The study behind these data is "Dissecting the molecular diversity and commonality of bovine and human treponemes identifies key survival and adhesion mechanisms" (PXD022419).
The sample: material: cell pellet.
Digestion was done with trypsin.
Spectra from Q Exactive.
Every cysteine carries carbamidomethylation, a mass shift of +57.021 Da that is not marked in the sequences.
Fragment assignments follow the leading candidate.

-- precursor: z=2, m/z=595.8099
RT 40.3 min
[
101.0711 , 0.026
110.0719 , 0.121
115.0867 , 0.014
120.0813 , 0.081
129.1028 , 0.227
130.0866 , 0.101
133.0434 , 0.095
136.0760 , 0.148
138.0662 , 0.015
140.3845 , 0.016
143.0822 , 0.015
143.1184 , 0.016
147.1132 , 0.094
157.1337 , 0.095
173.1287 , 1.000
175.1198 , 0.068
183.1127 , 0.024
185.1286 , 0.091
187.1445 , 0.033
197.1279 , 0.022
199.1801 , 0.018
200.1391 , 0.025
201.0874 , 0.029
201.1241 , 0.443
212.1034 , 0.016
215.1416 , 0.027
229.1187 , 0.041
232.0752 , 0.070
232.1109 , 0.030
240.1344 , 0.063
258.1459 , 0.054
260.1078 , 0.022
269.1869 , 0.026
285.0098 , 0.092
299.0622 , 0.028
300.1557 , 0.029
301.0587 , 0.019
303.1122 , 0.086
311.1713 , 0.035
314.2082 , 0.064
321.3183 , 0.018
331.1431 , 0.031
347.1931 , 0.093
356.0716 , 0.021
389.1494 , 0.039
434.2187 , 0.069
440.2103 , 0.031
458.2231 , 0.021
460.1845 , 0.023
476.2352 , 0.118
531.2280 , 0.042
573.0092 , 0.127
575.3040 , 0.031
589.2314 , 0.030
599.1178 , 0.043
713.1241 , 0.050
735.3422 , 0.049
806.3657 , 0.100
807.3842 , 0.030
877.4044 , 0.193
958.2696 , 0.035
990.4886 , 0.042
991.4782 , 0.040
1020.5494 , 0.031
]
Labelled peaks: 147.1132: y1 | 347.1931: y3 | 476.2352: y4 | 575.3040: y5 | 735.3422: y6 | 806.3657: y7 | 877.4044: y8 | 990.4886: y9 | 201.1241: b2 | 314.2082: b3 | 129.1028: y1-H2O | 130.0866: y1-NH3 | 258.1459: y2-H2O | 458.2231: y4-H2O | 183.1127: b2-H2O | 173.1287: a2 | 115.0867: internal AA-CO | 143.0822: internal AA | 157.1337: internal LA-CO | 185.1286: internal LA | 201.0874: internal EA | 229.1187: internal VE | 232.0752: internal AC | 232.1109: internal CV-CO | 260.1078: internal CV | 300.1557: internal VEA | 303.1122: internal AAC | 331.1431: internal ACV | 389.1494: internal CVE | 460.1845: internal ACVE | 133.0434: C(cam) immonium
Suggested sequence: SLLAACVEAEK
Probability: 99%
Modifications: only the fixed ones
Elemental formula: C50H87N13O18S
Calculated mass: 1189.6013 Da
Error: +3.3 ppm
Bond coverage: 8 of 10
Measured neutral mass: 1189.605 Da